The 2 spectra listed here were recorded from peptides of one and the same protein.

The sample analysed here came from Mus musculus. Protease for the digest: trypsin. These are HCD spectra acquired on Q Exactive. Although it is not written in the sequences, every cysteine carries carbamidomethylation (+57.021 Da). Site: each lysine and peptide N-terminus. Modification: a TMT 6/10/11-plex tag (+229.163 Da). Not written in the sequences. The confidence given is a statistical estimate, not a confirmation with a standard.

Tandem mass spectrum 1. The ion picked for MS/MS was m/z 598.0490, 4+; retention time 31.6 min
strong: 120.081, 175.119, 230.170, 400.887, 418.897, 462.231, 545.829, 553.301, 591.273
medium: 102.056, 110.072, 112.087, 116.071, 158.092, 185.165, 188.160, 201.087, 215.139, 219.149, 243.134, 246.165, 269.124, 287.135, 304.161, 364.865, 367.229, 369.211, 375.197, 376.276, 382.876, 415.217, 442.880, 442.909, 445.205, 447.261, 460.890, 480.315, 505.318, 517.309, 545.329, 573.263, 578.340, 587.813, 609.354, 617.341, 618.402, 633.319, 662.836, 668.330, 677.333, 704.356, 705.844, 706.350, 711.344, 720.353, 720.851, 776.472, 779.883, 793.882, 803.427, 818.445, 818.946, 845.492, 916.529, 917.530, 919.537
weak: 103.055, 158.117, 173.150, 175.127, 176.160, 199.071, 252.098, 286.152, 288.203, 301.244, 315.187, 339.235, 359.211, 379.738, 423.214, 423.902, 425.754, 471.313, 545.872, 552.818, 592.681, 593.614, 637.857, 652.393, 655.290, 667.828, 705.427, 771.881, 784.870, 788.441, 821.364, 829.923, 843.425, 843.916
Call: HIEQRPDCSSFVIESAER (prob. 99%)
Peak identities: 120.081 [F immonium], 230.170 [tag ion], 462.231 [y4], 175.119 [y1], 591.273 [y5], 553.301 [b7^2+], 704.356 [y6], 711.344 [b10-18^2+], 367.229 [b1], 793.882 [b11^2+], 573.263 [y5-18], 102.056 [E immonium], 110.072 [H immonium], 720.851 [b10^2+ 13C], 369.211 [b4^2+], 375.197 [y3], 609.354 [b3], 803.427 [y7], 720.353 [b10^2+], 480.315 [b2], 445.205 [y4-17], 158.092 [y1-17], 304.161 [y2], 287.135 [y2-17], 633.319 [b8^2+], 447.261 [b5^2+], 112.087 [R-17 immonium], 667.828 [b9-18^2+], 286.152 [y2-18], 784.870 [b11-18^2+], 339.235 [a1], 843.425 [b12^2+]

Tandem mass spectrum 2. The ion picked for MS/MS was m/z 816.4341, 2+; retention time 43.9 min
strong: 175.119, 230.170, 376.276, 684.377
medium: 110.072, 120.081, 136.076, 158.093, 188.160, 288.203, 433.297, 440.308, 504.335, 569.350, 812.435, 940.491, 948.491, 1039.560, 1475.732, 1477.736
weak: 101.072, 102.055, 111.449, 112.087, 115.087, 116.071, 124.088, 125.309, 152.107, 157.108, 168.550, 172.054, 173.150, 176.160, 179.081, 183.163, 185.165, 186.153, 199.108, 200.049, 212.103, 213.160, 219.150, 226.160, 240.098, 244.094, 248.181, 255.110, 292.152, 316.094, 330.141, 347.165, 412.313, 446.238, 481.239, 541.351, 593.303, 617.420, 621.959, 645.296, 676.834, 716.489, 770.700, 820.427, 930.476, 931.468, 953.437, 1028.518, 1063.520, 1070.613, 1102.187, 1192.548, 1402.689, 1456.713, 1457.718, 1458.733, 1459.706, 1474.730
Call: PLEDQQVFVGDR (prob. 99%)
Peak identities: 230.170 [tag ion], 175.119 [y1], 684.377 [b4], 940.491 [b6], 569.350 [b3], 948.491 [y8], 120.081 [F immonium], 158.093 [y1-17], 440.308 [b2], 1039.560 [b7], 812.435 [b5], 930.476 [y8-18], 412.313 [a2], 931.468 [y8-17], 1063.520 [y9], 1192.548 [y10], 102.055 [E immonium], 112.087 [R-17 immonium], 101.072 [Q immonium], 446.238 [y4], 593.303 [y5], 330.141 [y3-17], 541.351 [a3], 347.165 [y3], 820.427 [y7], 157.108 [y1-18]

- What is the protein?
  Myosin-binding protein C, fast-type (Mybpc2, Q5XKE0).

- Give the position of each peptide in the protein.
  PLEDQQVFVGDR (346-357), HIEQRPDCSSFVIESAER (588-605).

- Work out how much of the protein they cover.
  Sequence coverage is 3% (30 of 1136 residues).